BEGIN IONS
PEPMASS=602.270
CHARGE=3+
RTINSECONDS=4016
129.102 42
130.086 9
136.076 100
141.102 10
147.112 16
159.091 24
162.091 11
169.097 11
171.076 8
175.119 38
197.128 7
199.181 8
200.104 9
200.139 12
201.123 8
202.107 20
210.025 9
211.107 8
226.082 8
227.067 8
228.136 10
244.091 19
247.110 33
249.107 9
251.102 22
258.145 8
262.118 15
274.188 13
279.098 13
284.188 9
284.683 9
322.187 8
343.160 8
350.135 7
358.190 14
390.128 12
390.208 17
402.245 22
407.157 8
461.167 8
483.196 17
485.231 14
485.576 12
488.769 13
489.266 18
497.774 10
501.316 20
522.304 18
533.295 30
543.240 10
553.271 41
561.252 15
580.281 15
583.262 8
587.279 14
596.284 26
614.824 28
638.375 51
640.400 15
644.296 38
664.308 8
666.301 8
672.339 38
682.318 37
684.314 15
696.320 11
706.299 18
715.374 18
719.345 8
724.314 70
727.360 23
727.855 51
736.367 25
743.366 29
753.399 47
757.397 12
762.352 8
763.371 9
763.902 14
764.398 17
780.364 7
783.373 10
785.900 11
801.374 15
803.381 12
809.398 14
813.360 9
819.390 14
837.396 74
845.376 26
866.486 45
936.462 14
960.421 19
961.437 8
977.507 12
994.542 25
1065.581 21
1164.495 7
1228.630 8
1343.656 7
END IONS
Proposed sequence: (+42.01)-FAQHGTFEYEYSQR
Match probability: 60%
Next best: n/a
Neutral mass: 1803.788 Da
Assigned peaks: Y immonium at 136.08, a1 at 162.09, y1 at 175.12, y3 at 390.21, y4 at 553.27, y8^2 at 561.25, b5 at 583.26, y5-18 at 664.31, b6-18 at 666.30, y5 at 682.32, b6 at 684.31, b7-18 at 813.36, y6 at 845.38, b8 at 960.42

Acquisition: This one is from Mus musculus. The sample: strain: C57BL/6; material: jejunum enterocytes. Digested with trypsin. Peptides were fragmented with HCD.